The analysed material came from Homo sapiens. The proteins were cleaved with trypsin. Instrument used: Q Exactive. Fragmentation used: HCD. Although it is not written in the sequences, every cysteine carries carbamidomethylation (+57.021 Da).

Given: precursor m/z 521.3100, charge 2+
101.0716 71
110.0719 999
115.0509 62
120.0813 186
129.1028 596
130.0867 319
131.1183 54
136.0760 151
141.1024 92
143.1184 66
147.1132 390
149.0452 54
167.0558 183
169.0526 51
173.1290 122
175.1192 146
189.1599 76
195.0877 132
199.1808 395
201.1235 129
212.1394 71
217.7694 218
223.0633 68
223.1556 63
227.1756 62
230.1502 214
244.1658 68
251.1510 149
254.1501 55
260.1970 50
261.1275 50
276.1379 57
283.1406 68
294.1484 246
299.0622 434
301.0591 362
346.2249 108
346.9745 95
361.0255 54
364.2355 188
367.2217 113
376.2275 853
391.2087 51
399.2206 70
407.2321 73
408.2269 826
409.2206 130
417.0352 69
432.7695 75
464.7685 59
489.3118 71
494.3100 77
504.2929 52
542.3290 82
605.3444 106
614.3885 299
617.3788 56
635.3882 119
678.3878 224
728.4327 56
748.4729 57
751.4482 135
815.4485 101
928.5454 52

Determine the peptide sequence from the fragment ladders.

Given a precursor m/z of 521.3100 and a charge of 2+, the neutral mass equals 1040.605 Da.

y series, read from the C-terminus, starting from water plus a proton (19.018):
y1 147.1132: +128.0954 = K
y2 294.1484: +147.0352 = M(+15.99)
y3 407.2321: +113.0837 = L/I
y 678.3878: +271.1557 = a stretch of undetermined residues
y 815.4485: +137.0607 = H
From the last y ion to the intact peptide (MH+): 226.16 = maybe L/I + L/I

From a start of one proton (1.007), the b ions read from the N-terminal end:
b2 227.1756: +226.1683 = maybe L/I + L/I
b3 364.2355: +137.0599 = H
b 635.3882: +271.1527 = a stretch of undetermined residues
b 748.4729: +113.0847 = L/I
From the last b ion to the whole peptide (MH+, less water): 275.13 = tentatively F + Q, or K + M(+15.99), order unknown

Together the steps give [226.1683 Da]H[271.1527 Da]LM(ox)K, with each open stretch written as its mass. L = Leu or Ile.

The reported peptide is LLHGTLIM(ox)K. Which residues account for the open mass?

- LL: calculated 226.168, observed 226.1683
- GTL: calculated 271.153, observed 271.1527
Calculated mass 1040.605 Da; observed 1040.605 Da.

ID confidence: 0.99
Fragment matches:
110.0719	imm(H)
376.2275	y7-CH4SO²⁺
408.2269	y7²⁺
129.1028	y1-H2O
199.1808	a2
147.1132	y1
130.0867	y1-NH3
614.3885	y6-CH4SO
294.1484	y2
678.3878	y6
230.1502	y2-CH4SO
364.2355	b3
251.1510	int LH
751.4482	y7-CH4SO
195.0877	int HG
409.2206	int LHGT
635.3882	b6
346.2249	b3-H2O
815.4485	y7
432.7695	y8-CH4SO²⁺
407.2321	y3
489.3118	parent-CH4SO²⁺
399.2206	y7-H2O²⁺
223.1556	int LH-CO
227.1756	b2
464.7685	y8²⁺
748.4729	b7
276.1379	y2-H2O
617.3788	b6-H2O
504.2929	b5-H2O
261.1275	int IM(ox)